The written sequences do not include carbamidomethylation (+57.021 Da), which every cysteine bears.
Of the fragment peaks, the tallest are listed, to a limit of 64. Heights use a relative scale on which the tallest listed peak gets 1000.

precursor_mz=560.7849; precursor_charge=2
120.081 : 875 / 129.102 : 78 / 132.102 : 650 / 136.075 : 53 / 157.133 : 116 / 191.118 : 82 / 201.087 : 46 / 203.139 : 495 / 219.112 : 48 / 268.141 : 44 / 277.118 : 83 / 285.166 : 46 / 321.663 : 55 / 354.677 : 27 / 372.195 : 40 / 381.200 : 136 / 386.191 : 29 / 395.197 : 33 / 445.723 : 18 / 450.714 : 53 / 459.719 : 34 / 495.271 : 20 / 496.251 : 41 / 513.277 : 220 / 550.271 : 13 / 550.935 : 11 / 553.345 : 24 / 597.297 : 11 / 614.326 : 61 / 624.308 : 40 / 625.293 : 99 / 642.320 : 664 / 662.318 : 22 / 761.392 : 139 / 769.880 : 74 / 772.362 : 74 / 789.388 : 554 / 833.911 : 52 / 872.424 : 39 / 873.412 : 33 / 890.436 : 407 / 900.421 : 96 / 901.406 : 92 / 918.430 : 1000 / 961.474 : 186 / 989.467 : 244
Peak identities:
120.08	imm. F
132.10	y1
201.09	internal-EA
203.14	y2
268.14	b2-NH3
277.12	internal-EF
285.17	b2
321.66	b5^2
386.19	b6-H2O^2
395.20	b6^2
450.71	b7-H2O^2
459.72	b7^2
495.27	b4-H2O
496.25	b4-NH3
513.28	b4
614.33	a5
624.31	b5-H2O
625.29	b5-NH3
642.32	b5
761.39	a6
772.36	b6-NH3
789.39	b6
890.44	a7
900.42	b7-H2O
901.41	b7-NH3
918.43	b7
961.47	a8
989.47	b8
Match: QRIDEFEAL
Match probability: 99%
Calculated mass: 1119.5560 Da | Share of listed intensity explained: 88% | Bond coverage: 6 of 8 | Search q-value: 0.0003 | From protein: Ezrin (EZR, P15311) | Location: 578-586 | Species: Homo sapiens | Measured neutral mass: 1119.555 Da | Order not shown by the fragments: Q1-R2, I3-D4

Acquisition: Sample species: Homo sapiens. The sample was digested using trypsin. The peptide ions were fragmented by HCD.